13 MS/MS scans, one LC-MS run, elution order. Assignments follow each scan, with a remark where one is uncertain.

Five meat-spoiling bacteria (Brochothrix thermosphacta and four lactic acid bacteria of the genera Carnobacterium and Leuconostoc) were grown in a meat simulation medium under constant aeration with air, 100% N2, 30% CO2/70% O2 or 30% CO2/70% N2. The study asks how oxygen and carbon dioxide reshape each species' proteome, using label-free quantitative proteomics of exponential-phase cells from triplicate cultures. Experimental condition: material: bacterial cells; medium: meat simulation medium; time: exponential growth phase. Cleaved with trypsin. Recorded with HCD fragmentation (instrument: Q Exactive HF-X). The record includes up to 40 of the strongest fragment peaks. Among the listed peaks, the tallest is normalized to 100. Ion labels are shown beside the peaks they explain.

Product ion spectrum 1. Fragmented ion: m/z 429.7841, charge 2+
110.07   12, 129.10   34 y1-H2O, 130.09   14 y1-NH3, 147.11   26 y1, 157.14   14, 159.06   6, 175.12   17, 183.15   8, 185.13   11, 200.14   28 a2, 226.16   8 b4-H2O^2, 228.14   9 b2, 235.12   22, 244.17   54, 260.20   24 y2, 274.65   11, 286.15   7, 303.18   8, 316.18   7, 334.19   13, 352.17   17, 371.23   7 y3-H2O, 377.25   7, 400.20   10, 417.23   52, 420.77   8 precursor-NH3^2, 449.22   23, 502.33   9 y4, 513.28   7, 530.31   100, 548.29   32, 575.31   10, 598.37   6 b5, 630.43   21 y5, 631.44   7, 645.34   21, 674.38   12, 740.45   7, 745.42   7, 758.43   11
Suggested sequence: NLKLELK isolated at M+1
Confidence: fairly high, 95%
Matched intensity: 27% | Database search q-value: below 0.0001 | Order not fixed by the main ion series: N1-L2, L4-E5

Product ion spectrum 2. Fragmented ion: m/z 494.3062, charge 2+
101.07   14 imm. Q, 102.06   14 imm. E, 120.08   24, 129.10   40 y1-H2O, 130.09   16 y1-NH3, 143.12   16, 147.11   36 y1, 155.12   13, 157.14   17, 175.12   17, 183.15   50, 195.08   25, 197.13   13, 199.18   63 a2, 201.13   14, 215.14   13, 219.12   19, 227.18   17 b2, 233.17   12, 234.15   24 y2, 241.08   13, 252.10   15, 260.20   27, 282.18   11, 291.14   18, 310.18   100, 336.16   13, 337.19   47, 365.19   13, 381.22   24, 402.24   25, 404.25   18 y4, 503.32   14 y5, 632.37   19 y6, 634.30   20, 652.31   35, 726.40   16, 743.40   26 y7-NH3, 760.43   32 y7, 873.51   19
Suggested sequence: ILQEVGLSK isolated at M+1
Confidence: high, 99%
Matched intensity: 35% | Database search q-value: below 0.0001 | Order not fixed by the main ion series: G6-L7

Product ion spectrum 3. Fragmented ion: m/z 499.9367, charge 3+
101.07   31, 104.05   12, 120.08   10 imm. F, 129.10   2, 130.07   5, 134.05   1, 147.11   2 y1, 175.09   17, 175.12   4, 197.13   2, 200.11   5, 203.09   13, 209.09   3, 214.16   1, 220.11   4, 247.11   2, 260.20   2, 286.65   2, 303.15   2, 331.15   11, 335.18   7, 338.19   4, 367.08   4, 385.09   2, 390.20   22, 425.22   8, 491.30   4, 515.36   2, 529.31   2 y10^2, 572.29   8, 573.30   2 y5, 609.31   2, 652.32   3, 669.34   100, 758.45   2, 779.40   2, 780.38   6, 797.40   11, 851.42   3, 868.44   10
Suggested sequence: EYFGSLVKPTNNK isolated at M+1
Confidence: low, 40%
Lower-ranked matches: LSVFSTSTADQTIK [very low, 10%]

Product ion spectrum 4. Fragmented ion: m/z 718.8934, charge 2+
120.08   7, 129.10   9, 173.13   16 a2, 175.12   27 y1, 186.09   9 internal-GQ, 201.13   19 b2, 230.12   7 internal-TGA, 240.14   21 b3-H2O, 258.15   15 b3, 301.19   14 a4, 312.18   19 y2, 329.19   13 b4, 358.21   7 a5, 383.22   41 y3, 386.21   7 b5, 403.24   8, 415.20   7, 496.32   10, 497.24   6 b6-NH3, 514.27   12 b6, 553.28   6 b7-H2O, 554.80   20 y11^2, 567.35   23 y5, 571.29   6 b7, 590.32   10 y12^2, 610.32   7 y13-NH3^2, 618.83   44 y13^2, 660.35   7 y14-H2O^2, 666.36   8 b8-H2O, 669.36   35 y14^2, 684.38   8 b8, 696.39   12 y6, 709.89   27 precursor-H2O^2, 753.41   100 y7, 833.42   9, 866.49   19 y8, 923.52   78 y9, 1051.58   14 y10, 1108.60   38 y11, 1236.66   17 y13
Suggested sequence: VTGAGQGIGEAIAHR
Confidence: high, 99%
Matched intensity: 93% | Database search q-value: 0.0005 | Order not fixed by the main ion series: A11-I12

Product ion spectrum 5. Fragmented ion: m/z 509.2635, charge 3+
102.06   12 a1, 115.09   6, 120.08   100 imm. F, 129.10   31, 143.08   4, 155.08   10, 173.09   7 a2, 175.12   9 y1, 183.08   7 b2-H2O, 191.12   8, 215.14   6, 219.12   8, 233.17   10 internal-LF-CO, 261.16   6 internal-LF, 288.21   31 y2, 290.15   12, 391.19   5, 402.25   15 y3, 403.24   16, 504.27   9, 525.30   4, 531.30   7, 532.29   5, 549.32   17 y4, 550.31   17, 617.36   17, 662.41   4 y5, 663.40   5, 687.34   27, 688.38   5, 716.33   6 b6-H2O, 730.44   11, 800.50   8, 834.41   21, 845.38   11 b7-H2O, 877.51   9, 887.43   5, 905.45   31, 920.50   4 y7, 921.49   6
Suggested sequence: EAEFKEELFNLR isolated at M+1
Confidence: very low, 30%

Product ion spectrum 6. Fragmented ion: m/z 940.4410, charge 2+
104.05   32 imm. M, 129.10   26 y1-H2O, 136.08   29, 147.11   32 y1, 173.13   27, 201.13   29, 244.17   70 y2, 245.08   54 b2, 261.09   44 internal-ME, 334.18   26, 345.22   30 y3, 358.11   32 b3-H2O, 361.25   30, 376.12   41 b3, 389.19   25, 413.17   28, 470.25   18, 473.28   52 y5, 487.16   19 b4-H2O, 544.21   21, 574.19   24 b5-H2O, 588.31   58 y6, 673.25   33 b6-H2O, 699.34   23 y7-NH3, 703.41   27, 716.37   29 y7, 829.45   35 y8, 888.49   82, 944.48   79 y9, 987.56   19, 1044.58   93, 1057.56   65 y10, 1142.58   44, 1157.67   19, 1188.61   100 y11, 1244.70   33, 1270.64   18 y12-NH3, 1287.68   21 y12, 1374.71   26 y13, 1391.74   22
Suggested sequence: EDMESVMLDIQN[+0.9840]GATPK isolated at M+1
Confidence: fairly high, 85%
Matched intensity: 62% | Source protein: ABC transporter permease/substrate binding protein (KIJ07_03280, A0ABS7V255) | Organism: Leuconostoc gelidum | Order not fixed by the main ion series: E1-D2, G13-A14

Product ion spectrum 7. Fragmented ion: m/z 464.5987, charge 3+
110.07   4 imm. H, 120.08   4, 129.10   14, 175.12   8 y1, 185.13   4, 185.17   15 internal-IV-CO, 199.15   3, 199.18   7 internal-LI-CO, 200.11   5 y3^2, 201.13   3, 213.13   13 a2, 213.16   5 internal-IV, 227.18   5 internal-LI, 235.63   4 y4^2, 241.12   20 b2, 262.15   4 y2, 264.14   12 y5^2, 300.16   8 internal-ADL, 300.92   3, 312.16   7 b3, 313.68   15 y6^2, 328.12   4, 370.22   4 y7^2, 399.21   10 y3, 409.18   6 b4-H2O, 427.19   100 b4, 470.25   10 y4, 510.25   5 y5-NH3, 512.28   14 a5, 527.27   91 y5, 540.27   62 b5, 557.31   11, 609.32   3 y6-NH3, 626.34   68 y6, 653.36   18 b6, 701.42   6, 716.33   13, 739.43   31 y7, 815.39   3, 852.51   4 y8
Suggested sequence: [+26.0157]-VDADLIIVGAHSR
Confidence: fairly high, 90%
Matched intensity: 89% | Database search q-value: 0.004 | Order not fixed by the main ion series: V1-D2

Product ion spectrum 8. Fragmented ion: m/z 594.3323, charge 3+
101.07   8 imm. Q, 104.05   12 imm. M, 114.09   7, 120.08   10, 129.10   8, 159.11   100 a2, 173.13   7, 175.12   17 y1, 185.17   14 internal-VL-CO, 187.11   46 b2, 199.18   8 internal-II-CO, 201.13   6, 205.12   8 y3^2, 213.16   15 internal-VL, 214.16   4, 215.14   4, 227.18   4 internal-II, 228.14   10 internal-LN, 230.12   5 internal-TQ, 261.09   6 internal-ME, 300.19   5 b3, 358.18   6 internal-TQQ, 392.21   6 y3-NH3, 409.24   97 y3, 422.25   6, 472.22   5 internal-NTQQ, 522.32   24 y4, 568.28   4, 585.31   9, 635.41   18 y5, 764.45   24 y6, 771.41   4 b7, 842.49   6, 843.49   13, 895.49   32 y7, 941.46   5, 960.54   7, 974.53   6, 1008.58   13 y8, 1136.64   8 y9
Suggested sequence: SVLNTQQIMEIIPHR isolated at M+2
Confidence: high, 98%
Matched intensity: 83% | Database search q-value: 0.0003 | Order not fixed by the main ion series: S1-V2, N4-Q6, P13-H14

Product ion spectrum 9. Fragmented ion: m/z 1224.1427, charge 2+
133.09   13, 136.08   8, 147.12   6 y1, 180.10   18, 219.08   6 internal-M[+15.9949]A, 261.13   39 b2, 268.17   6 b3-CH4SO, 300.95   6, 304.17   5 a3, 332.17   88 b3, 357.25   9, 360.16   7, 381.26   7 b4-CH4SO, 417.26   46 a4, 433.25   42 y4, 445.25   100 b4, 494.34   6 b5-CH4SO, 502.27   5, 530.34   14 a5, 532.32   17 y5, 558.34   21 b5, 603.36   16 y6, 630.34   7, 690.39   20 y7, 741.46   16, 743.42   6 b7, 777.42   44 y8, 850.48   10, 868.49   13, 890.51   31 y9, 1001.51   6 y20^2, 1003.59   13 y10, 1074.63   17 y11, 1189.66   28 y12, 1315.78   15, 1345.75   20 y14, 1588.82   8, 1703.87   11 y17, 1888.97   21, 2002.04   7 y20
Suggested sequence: IM[+15.9949]AIIGQDDQGVDALLSSAVTGQK isolated at M+1
Confidence: high, 99%
Matched intensity: 80% | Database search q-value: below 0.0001 | Source protein: Alanine--tRNA ligase (alaS, A0AB35G0M1) | Organism: Leuconostoc gelidum | Order not fixed by the main ion series: I1-M2, G6-Q7, D8-Q10, G11-V12, T21-Q23

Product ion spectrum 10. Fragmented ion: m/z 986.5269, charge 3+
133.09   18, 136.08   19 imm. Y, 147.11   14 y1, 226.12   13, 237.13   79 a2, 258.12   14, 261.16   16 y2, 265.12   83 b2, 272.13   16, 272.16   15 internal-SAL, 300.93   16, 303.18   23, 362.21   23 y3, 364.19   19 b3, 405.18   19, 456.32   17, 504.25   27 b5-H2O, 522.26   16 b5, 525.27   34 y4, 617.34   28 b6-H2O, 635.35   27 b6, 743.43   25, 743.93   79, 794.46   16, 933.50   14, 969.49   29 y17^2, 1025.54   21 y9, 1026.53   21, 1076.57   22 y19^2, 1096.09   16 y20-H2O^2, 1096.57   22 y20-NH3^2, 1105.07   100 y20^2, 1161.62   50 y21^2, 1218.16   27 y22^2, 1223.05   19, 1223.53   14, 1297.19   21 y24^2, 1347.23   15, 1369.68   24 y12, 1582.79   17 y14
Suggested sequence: TYVSALLGTINQLNVTQDGDKTVYTNK isolated at M+1
Confidence: high, 99%
Matched intensity: 69% | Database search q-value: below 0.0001 | Order not fixed by the main ion series: T1-Y2, S4-A5, T9-I10, N11-L13, N14-V15, T16-D18, G19-V23

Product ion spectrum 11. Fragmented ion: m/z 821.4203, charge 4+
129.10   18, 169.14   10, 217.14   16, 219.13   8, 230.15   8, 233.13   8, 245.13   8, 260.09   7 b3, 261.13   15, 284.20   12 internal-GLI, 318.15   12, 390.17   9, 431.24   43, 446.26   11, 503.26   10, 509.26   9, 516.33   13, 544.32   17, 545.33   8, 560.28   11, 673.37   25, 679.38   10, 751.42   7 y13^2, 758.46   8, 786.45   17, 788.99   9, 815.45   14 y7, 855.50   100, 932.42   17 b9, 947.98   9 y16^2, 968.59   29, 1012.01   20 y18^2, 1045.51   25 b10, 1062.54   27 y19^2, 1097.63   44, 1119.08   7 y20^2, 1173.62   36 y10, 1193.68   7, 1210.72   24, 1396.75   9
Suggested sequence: SGDMDKIQGLITGADDYVTKPFNPLEVMAR isolated at M+1
Confidence: fairly high, 90%
Matched intensity: 26% | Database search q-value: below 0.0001 | Order not fixed by the main ion series: S1-D3, M4-G9, G13-A14, D15-Y17, V18-K20, P21-N23, P24-R30

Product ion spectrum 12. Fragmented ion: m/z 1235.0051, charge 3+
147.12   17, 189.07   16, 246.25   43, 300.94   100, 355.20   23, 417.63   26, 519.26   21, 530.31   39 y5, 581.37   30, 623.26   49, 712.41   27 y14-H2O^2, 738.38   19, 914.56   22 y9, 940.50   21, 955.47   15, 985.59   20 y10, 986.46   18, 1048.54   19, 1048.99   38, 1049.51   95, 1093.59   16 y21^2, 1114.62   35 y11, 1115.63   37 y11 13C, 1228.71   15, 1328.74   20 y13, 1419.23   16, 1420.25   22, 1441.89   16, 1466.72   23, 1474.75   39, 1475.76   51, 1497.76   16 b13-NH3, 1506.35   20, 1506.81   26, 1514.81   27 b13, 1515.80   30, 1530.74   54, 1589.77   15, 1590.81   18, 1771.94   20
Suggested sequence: LLEGNYPETDRLIPTESTTQLTIEASALLGAINR isolated at M+3
Confidence: low, 55%

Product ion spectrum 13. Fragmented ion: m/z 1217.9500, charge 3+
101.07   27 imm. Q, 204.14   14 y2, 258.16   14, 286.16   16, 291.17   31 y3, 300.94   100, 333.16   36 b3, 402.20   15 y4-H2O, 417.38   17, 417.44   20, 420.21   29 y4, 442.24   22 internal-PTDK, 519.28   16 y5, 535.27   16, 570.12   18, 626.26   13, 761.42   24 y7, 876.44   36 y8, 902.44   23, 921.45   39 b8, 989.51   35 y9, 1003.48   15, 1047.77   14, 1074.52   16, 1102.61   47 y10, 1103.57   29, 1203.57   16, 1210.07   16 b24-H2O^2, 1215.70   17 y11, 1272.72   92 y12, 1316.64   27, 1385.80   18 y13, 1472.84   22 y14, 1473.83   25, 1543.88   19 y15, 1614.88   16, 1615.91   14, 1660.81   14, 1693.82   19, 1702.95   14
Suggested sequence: FGQPTDKFPTNMAQN[+0.9840]GNTSAASIGLLLDELVESGK
Confidence: low, 60%
Lower-ranked matches: FGQPTDKFPTNMAQNGN[+0.9840]TSAASIGLLLDELVESGK [very low, 10%]; FGQPTDKFPTN[+0.9840]MAQNGNTSAASIGLLLDELVESGK [very low, 10%]; FGQPTDKFPTNMAQNGNTSAASIGLLLDELVESGK isolated at M+1 [very low, 5%]
Source protein: Beta-ketoacyl-[acyl-carrier-protein] synthase III (fabH, A0AB35FXL7) | Organism: Leuconostoc gelidum